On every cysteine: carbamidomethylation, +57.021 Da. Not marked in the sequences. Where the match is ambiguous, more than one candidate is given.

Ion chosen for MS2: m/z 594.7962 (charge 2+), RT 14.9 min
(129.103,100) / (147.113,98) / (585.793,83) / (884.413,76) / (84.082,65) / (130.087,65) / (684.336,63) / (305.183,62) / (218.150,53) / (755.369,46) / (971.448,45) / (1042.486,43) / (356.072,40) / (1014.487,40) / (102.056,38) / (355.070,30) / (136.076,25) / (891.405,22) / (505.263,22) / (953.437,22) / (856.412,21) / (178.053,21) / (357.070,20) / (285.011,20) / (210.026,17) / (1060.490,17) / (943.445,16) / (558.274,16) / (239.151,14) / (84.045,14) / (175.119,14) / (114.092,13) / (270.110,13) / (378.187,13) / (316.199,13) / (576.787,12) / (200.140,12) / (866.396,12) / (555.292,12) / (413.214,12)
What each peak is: 147.113: y1 +K | 218.150: y2 +A | 305.183: y3 +S | 505.263: y5 +AE | 891.405: y9 | 413.214: b3 +(+42.01)-VRD | 555.292: b5 +AA | 684.336: b6 +E | 755.369: b7 +A | 378.187: b7^2 | 884.413: b8 +E | 971.448: b9 +S | 1042.486: b10 +A | 129.103: y1-H2O | 130.087: y1-NH3 | 200.140: y2-H2O | 866.396: b8-H2O | 953.437: b9-H2O | 114.092: a1 | 943.445: a9 | 1014.487: a10 | 585.793: p-H2O^2 | 84.045: E-H2O immonium | 84.082: K-NH3 immonium | 102.056: E immonium
Candidate peptides:
1. (+42.01)-VRDAAEAESAK, probability 70%
2. none of these, probability 30%
Neutral mass: 1187.578 Da

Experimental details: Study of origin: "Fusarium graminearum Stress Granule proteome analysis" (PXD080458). The biological material was derived from Fusarium graminearum. Sample conditions: extract: stress granule-enriched fraction. Digested with trypsin. Analysis was carried out on Q Exactive.